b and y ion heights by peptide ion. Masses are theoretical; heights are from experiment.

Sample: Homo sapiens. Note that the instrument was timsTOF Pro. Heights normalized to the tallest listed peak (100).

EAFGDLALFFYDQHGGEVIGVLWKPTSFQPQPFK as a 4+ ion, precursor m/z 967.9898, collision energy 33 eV
201.087 100 b2
308.676 69 y5 2+
633.288 81 b6
964.477 85 b9
1176.605 58 y10
1176.629 21 y21 2+

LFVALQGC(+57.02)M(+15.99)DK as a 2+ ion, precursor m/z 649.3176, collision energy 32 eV
261.160 100 b2
409.175 31 y3
544.349 39 b5
569.206 60 y4
626.227 60 y5
672.408 5 b6
729.429 42 b7
754.286 19 y6
867.370 38 y7
938.407 69 y8
1151.522 26 b10

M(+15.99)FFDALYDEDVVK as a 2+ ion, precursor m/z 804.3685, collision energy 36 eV
295.111 33 b2
442.180 100 b3
557.206 7 b4
589.319 35 y5
628.244 25 b5
704.346 47 y6
867.409 34 y7
980.494 33 y8
1051.531 36 y9
1166.558 11 y10
1313.626 17 y11

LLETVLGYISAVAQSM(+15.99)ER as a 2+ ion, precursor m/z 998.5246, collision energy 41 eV
556.334 60 b5
666.288 45 y5
669.418 72 b6
726.440 77 b7
737.325 100 y6
836.393 15 y7
1107.546 53 y10

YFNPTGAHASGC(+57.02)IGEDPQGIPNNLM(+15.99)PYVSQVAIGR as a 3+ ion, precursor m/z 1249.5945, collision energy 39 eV
837.935 100 y15 2+
1036.960 42 b20 2+
1089.605 52 y10
1236.641 18 y11
1376.605 28 b13

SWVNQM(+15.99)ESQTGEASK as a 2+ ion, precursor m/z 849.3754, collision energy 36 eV
234.145 4 y2
274.119 100 b2
305.182 39 y3
373.187 97 b3
434.225 35 y4
487.230 33 b4
491.246 42 y5
592.294 26 y6
615.289 27 b5
720.352 39 y7
762.324 19 b6
807.384 9 y8
891.367 33 b7
936.427 8 y9
978.399 11 b8
1083.462 18 y10
1106.457 26 b9
1207.505 17 b10
1211.521 18 y11
1325.564 14 y12

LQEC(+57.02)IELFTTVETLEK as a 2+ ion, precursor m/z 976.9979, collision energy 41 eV
371.193 78 b3
389.239 40 y3
490.287 42 y4
531.223 90 b4
619.330 72 y5
644.307 65 b5
718.398 50 y6
773.350 100 b6
819.446 36 y7
886.434 33 b7
920.494 22 y8
1033.502 28 b8
1180.646 55 y10

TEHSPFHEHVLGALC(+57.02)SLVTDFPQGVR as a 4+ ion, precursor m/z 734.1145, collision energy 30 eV
331.209 29 y3
368.156 28 b3
455.188 27 b4
460.235 83 y8 2+
551.739 65 b9 2+
556.320 100 y5
566.311 81 y10 2+
601.273 18 b10 2+
689.843 81 y12 2+
703.389 75 y6
721.844 74 b13 2+
778.386 6 b14 2+
818.416 32 y7
836.369 21 b7
858.402 87 b15 2+
901.918 31 b16 2+
919.463 64 y8
958.460 23 b17 2+
1007.994 46 b18 2+
1018.532 19 y9
1131.616 25 y10

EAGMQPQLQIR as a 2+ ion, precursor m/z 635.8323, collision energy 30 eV
201.087 9 b2
258.108 10 b3
288.203 15 y2
389.149 24 b4
416.262 10 y3
517.208 6 b5
529.346 3 y4
614.260 13 b6
657.404 8 y5
742.319 7 b7
754.457 100 y6
855.403 4 b8
882.516 12 y7
1013.556 10 y8
1070.578 4 y9

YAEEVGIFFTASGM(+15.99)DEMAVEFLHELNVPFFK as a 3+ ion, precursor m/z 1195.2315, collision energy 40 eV
294.181 54 y2
493.193 100 b4
538.302 37 y4
592.261 61 b5
762.367 31 b7
993.540 36 y8
1056.504 34 b9
1157.551 38 b10

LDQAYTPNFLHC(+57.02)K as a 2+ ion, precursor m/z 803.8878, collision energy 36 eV
591.277 43 b5
704.355 94 y5
789.378 100 b7
818.398 38 y6
903.421 86 b8
915.451 65 y7
1050.489 33 b9
1179.562 50 y9

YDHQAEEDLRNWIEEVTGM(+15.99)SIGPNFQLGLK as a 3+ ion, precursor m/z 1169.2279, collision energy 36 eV
416.156 100 b3
430.302 61 y4
705.429 38 y6
916.525 54 y8
964.924 59 b15 2+
1086.631 49 y10

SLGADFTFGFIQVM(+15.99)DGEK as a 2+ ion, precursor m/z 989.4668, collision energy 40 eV
591.277 46 b6
694.308 100 y6
822.366 65 y7
839.393 93 b8
1139.540 38 y10